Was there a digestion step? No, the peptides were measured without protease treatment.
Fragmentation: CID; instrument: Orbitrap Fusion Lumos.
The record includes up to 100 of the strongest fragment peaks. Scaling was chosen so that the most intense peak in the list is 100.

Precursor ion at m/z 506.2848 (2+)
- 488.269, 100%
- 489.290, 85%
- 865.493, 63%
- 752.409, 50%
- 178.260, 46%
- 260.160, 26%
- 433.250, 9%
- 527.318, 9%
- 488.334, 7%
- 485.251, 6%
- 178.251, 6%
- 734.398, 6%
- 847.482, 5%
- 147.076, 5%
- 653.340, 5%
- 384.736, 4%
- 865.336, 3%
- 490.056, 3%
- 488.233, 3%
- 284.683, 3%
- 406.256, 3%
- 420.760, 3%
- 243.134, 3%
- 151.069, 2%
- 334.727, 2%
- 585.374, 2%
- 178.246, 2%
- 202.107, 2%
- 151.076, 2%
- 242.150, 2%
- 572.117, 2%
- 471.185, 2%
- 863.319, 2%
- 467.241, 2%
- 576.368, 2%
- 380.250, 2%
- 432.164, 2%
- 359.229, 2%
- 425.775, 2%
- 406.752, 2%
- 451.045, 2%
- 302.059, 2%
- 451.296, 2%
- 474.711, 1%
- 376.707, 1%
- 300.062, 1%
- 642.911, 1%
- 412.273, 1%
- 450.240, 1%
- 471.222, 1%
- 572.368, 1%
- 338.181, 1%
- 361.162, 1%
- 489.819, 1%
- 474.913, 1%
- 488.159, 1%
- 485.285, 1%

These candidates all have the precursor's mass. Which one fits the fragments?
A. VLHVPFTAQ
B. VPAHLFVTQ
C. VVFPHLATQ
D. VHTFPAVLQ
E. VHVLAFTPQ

Answer: D (VHTFPAVLQ). b and y ion matches: 3 for A, 3 for B, 3 for C, 11 for D and 3 for E.

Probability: 0.99
Identified fragments:
ion	m/z
y1	147.076
y2	260.160
y3	359.229
y5	527.318
b3	338.181
b4	485.251
b6	653.340
b7	752.409
b7++	376.707
b8	865.493
b8++	433.250
y2-H2O	242.150
y2-NH3	243.134
b4-H2O	467.241
b7-H2O	734.398
b8-H2O	847.482